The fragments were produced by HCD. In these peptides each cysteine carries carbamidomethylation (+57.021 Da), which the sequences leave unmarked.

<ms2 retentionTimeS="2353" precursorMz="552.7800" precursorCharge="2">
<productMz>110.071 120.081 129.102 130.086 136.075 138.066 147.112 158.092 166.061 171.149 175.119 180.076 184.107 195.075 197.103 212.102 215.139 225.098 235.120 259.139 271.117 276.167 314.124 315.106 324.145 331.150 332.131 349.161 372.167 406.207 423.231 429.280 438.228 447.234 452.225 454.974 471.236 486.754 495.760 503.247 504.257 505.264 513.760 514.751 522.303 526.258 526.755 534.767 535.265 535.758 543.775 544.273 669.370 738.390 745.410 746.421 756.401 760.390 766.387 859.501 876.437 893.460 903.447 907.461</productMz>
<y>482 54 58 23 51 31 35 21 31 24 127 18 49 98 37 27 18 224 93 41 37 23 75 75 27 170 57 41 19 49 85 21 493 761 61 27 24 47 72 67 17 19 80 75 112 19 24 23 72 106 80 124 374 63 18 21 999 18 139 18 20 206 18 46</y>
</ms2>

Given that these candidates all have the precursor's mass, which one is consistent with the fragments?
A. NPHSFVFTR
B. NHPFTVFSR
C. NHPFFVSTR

Choice A (NPHSFVFTR).

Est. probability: 0.99
Peak identities:
175.119  y1
276.167  y2
423.231  y3
522.303  y4
669.370  y5
756.401  y6
893.460  y7
447.234  y7 2+
495.760  y8 2+
212.102  b2
349.161  b3
158.092  y1-NH3
259.139  y2-NH3
406.207  y3-NH3
738.390  y6-H2O
876.437  y7-NH3
438.228  y7-H2O 2+
486.754  y8-H2O 2+
195.075  b2-NH3
331.150  b3-H2O
332.131  b3-NH3
184.107  a2
543.775  precursor-H2O 2+
544.273  precursor-NH3 2+
197.103  int(HS-CO)
225.098  int(HS)
235.120  int(PH)
372.167  int(HSF)
471.236  int(HSFV)
110.071  immonium H
120.081  immonium F